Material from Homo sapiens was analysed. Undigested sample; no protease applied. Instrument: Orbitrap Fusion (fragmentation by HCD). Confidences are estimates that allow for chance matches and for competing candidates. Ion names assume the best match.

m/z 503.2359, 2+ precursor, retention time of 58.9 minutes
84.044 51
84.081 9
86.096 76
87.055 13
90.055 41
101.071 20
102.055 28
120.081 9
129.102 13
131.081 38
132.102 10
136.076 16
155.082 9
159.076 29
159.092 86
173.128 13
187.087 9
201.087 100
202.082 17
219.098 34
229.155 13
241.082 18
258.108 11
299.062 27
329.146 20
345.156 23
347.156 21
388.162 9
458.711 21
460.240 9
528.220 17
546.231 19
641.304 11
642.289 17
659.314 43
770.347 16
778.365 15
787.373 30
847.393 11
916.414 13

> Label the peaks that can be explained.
{"90.055": "y1+ +A", "219.098": "y2+ +E", "347.156": "y3+ +Q", "460.240": "y4+ +I", "847.393": "y7+ +WSN", "159.076": "b2+ +SA", "345.156": "b3+ +W", "546.231": "b5+ +SN", "659.314": "b6+ +I", "787.373": "b7+ +Q", "916.414": "b8+ +E", "201.087": "y2-H2O+", "329.146": "y3-H2O+", "528.220": "b5-H2O+", "641.304": "b6-H2O+", "642.289": "b6-NH3+", "770.347": "b7-NH3+", "131.081": "a2+", "202.082": "int. SN", "258.108": "int. QE", "388.162": "int. WSN", "84.044": "imm(E-H2O)", "86.096": "imm(L/I)", "87.055": "imm(N)", "101.071": "imm(Q)", "102.055": "imm(E)", "159.092": "imm(W)"}

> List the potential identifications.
{"SAWSNIQEA": "very high, 99%"}